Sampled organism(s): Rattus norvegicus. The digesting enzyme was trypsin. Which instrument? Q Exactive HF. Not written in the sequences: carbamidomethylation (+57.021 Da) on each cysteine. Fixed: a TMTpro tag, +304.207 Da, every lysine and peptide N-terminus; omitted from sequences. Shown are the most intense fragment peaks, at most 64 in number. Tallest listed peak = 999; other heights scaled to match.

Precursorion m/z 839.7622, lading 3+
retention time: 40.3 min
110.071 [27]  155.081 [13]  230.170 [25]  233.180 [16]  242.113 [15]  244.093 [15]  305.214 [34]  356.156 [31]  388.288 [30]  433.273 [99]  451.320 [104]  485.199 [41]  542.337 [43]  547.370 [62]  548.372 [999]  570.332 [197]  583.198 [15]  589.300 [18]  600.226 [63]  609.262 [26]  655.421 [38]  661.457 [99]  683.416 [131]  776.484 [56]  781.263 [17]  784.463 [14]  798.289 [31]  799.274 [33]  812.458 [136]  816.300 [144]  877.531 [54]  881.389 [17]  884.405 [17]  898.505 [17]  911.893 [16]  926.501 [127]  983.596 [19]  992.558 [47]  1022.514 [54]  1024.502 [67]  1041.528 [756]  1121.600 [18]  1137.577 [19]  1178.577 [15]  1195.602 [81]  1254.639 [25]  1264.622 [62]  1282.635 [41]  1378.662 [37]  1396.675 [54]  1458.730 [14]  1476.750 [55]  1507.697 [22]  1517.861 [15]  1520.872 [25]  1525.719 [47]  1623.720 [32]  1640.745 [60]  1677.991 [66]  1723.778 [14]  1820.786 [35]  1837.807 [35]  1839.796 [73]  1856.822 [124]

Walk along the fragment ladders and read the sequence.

Since the precursor at m/z 839.7622 has charge 3+, its neutral mass is 2516.265 Da.

y ladder (C-terminus first), start = water + proton (19.018):
y1 451.320: +432.302 = K(+304.21)
y2 548.372: +97.052 = P
y3 661.457: +113.085 = L/I
y4 776.484: +115.027 = D
y5 877.531: +101.047 = T
y6 992.558: +115.027 = D
y7 1121.600: +129.042 = E
y(n) 1476.750: +355.150 = an unassigned stretch
Step from the final y ion to the whole peptide (MH+): 1040.52 = an unassigned stretch

b ladder from the N-terminus, baseline proton = 1.007:
b1 433.273: +432.266 = Q with the terminal +304.21
b2 570.332: +137.059 = H
b3 683.416: +113.084 = L/I
b4 812.458: +129.042 = E
b5 926.501: +114.043 = N
b6 1041.528: +115.027 = D
b8 1195.602: +154.074 = perhaps G + P (order unknown)
b9 1282.635: +87.033 = S
b10 1396.675: +114.040 = N
b11 1525.719: +129.044 = E
b12 1640.745: +115.026 = D
b14 1856.822: +216.077 = perhaps D + T, or E + S (order unknown)
Delta mass, final b ion to full peptide (MH+ minus water): 642.44 = an unassigned stretch

Result: QHLEND[154.074 Da]SNEDTDLPK, incomplete where a mass is shown. L = Leu or Ile.

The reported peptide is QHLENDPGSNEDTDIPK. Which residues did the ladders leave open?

Gap 154.074 -> PG (154.074)
The whole peptide comes to 2516.264 Da, against 2516.265 measured.

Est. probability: 0.99
Fragment matches:
548.372 y2
1041.528 b6
570.332 b2
812.458 b4
683.416 b3
926.501 b5
1856.822 b14
451.320 y1
433.273 b1
661.457 y3
1195.602 b8
1839.796 b14-NH3
1024.502 b6-NH3
600.226 int PGSNED
1264.622 b9-H2O
1640.745 b12
776.484 y4
1476.750 y11
877.531 y5
1396.675 b10
1525.719 b11
992.558 y6
542.337 a2
485.199 int PGSNE
1282.635 b9
655.421 a3
1378.662 b10-H2O
305.214 whole tag
1623.720 b12-NH3
356.156 int PGSN
110.071 imm H
1254.639 a9
1507.697 b11-H2O
589.300 b8-H2O++
1121.600 y7
898.505 a5
244.093 int EN
242.113 int PGS
1178.577 b8-NH3
1723.778 b13-H2O
784.463 a4
1458.730 y11-H2O
155.081 int PG